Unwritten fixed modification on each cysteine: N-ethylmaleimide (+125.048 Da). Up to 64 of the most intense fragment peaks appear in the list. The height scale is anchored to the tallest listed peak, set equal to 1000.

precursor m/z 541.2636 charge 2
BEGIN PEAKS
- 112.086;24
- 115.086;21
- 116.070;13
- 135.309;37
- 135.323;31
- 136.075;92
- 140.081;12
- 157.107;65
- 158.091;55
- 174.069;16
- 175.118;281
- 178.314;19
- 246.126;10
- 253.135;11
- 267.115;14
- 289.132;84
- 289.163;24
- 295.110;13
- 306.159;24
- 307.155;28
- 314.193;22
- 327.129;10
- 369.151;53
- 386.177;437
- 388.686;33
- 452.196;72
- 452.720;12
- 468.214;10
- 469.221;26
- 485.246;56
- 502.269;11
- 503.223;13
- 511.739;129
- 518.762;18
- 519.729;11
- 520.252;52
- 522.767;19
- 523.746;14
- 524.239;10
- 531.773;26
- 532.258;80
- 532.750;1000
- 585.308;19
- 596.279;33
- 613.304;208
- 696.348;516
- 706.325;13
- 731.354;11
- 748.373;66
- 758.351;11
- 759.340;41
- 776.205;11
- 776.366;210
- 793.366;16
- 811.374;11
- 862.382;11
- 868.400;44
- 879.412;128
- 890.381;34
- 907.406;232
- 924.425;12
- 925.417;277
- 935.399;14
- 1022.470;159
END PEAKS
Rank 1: RGGDVQYMR
Estimated confidence: 99%
Other contenders: none found
Elemental formula: C44H72N16O14S; Theoretical neutral mass: 1080.5135 Da; Precursor mass error: -0.8 ppm; Explained intensity: 85%; Bond coverage: 8 of 8; Observed mass: 1080.513 Da
Ion assignments: [(175.118, "y1"), (306.159, "y2"), (469.221, "y3"), (696.348, "y5"), (811.374, "y6"), (868.400, "y7"), (925.417, "y8"), (386.177, "b4"), (485.246, "b5"), (613.304, "b6"), (307.155, "b6^2"), (776.366, "b7"), (388.686, "b7^2"), (907.406, "b8"), (157.107, "y1-H2O"), (158.091, "y1-NH3"), (289.132, "y2-NH3"), (452.196, "y3-NH3"), (793.366, "y6-H2O"), (369.151, "b4-NH3"), (468.214, "b5-NH3"), (596.279, "b6-NH3"), (758.351, "b7-H2O"), (759.340, "b7-NH3"), (890.381, "b8-NH3"), (585.308, "a6"), (748.373, "a7"), (879.412, "a8"), (532.258, "p-H2O^2"), (532.750, "p-NH3^2"), (267.115, "internal YM-CO"), (295.110, "internal YM"), (112.086, "Imm-R-NH3"), (136.075, "Imm-Y")]

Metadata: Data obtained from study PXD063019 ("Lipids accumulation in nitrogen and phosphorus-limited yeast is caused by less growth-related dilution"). The study covers Yarrowia lipolytica and Rhodotorula toruloides. Recorded for this sample: strain: IFO0880; material: cells; method: label-free data-dependent acquisition, Orbitrap Fusion Lumos. Peptides were generated by digestion with trypsin. These are HCD spectra.